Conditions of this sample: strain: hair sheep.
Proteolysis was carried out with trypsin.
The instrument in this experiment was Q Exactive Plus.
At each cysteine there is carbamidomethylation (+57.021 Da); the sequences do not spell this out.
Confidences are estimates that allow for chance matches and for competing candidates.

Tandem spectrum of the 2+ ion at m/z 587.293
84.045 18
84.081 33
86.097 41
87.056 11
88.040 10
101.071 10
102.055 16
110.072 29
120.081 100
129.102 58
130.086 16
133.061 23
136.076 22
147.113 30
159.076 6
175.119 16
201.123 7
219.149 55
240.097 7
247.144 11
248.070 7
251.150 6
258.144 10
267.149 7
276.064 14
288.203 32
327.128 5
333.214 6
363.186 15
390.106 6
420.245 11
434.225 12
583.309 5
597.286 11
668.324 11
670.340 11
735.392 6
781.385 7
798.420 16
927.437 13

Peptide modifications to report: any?
Negative.

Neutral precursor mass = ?
1172.571 Da. Working: subtract the proton mass 1.00728 from the m/z, then multiply by 2.

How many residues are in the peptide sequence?
It has 10 residues.

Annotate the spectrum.
m/z 147.113: y1
m/z 333.214: y3
m/z 420.245: y4
m/z 583.309: y5
m/z 670.340: y6
m/z 927.437: y8
m/z 247.144: b2
m/z 129.102: y1-H2O
m/z 130.086: y1-NH3
m/z 219.149: a2
m/z 84.045: imm E-H2O
m/z 84.081: imm K-NH3
m/z 101.071: imm Q
m/z 102.055: imm E
m/z 120.081: imm F
m/z 136.076: imm Y

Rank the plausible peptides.
FVEQSYSSVK
Assignment confidence: 0.99
Probable co-eluting peptide: DCNLAYASEK, 2+, precursor 585.76. Ions: b2 276.064, y3 363.186, b3 390.106, y4 434.225, y5 597.286, y6 668.324